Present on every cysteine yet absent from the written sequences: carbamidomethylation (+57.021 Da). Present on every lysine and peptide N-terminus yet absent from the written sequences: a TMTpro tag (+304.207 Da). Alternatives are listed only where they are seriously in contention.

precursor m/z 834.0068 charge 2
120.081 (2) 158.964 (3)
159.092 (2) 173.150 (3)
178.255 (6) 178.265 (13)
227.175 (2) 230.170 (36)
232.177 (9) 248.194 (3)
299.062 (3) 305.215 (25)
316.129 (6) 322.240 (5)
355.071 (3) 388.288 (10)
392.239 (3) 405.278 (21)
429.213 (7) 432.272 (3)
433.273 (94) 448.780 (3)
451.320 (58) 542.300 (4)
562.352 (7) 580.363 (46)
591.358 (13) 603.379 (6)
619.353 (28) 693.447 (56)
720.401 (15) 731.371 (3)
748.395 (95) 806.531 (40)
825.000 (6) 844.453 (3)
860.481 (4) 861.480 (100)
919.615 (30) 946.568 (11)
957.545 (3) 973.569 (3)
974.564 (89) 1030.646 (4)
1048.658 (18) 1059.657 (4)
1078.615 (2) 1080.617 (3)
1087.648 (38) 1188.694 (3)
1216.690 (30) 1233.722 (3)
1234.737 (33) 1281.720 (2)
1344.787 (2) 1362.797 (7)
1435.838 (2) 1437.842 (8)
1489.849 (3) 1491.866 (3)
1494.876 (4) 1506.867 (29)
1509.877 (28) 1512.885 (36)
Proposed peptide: QWELLLEK
Chance of being right: 0.99
PTMs: only the fixed ones; Chemical formula: C66[13C]14H129N13[15N]4O20; Monoisotopic mass: 1665.9951 Da; Error: +2.4 ppm; Backbone bonds with an ion: 7 of 7; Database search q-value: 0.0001; Protein: Spectrin alpha chain, non-erythrocytic 1 (Sptan1, P16546); Location: 130-137; Taxon: Mus musculus; Observed mass: 1665.999 Da; Order not fixed by the main ion series: none
Assignments: b4 861.480, b3 748.395, b1 433.273, b5 974.564, y1 451.320, y3 693.447, y2 580.363, y4 806.531, b6 1087.648, y7 1234.737, y5 919.615, b7 1216.690, b2 619.353, cleaved tag 305.215, a1 405.278, y6 1048.658, a3 720.401, a2 591.358, a5 946.568, internal WEL 429.213, y2-18 562.352, p-18^2 825.000, internal WE 316.129, y6-18 1030.646, internal WELL 542.300, a6 1059.657, b5-17 957.545, b3-17 731.371, b4-17 844.453, a7 1188.694, internal LL 227.175, W immonium 159.092

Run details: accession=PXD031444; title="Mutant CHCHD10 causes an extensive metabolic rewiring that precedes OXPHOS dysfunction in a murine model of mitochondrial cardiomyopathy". Species sampled: Mus musculus. Conditions of this sample: material: heart. Digestion: trypsin. Precursors were fragmented using HCD; instrument: Orbitrap Fusion Lumos.